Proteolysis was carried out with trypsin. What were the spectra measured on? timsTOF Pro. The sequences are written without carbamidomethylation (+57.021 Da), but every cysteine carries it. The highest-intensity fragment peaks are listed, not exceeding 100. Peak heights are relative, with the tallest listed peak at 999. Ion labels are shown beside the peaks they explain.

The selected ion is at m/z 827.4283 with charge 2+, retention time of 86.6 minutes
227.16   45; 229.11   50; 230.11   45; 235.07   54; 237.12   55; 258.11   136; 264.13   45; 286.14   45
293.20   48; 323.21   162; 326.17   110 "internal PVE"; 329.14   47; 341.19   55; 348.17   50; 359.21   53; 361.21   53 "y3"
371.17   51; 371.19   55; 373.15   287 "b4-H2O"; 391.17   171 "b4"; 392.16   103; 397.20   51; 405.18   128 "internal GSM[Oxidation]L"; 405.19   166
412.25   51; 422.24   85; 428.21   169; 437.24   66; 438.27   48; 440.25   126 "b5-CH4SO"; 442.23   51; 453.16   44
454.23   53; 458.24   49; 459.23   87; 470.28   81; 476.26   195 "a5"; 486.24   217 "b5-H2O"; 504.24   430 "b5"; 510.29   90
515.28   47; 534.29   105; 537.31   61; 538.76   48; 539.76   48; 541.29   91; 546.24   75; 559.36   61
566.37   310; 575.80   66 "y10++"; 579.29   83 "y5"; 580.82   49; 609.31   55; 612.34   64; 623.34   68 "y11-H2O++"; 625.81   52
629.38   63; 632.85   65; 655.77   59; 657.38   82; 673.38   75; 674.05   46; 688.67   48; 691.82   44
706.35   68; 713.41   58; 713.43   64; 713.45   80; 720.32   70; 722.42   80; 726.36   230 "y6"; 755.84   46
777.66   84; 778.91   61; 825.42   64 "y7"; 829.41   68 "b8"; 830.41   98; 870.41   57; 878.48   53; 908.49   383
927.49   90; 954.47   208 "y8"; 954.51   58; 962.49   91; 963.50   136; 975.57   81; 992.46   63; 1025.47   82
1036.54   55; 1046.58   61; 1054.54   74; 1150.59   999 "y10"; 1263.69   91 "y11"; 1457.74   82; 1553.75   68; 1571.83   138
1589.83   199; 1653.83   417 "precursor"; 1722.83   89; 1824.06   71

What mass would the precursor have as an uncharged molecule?
It comes to 1652.842 Da, via (m/z − 1.00728) × 2.

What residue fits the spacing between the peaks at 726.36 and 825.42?
gap=99.06; residue=valine (V); residue mass=99.07

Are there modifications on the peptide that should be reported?
Yes. Mods: oxidation on M4.

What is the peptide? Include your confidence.
VGSM[Oxidation]LPVEVFSMSVR
ID confidence: highly likely, 90%